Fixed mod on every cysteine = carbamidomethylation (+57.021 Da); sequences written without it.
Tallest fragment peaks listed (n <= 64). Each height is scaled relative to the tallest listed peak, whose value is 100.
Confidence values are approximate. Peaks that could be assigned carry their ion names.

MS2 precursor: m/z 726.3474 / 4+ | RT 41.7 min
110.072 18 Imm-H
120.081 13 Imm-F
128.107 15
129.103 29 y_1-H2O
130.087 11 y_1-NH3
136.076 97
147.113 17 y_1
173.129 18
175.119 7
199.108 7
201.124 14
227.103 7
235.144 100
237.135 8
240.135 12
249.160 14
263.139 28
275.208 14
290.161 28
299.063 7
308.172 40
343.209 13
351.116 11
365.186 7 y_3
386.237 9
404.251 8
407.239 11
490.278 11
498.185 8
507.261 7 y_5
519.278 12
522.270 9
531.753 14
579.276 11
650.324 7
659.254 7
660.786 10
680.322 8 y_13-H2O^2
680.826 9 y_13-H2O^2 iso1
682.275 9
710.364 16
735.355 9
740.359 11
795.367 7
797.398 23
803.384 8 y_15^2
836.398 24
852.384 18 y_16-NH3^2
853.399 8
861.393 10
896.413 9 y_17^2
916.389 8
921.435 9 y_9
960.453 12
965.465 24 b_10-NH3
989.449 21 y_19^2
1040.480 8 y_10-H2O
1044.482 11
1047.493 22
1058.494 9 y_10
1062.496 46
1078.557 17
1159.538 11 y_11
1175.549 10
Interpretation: EIGPDGRVTGEADVEFATHEDAVAAMSK
Est. probability: 0.90
Next best: none close
Molecular formula: C122H192N34O46S
Theoretical neutral mass: 2901.3451 Da
Matched intensity: 23%
Taxon: Homo sapiens
Observed mass: 2901.360 Da

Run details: Source organism: Homo sapiens. Fragmentation = HCD.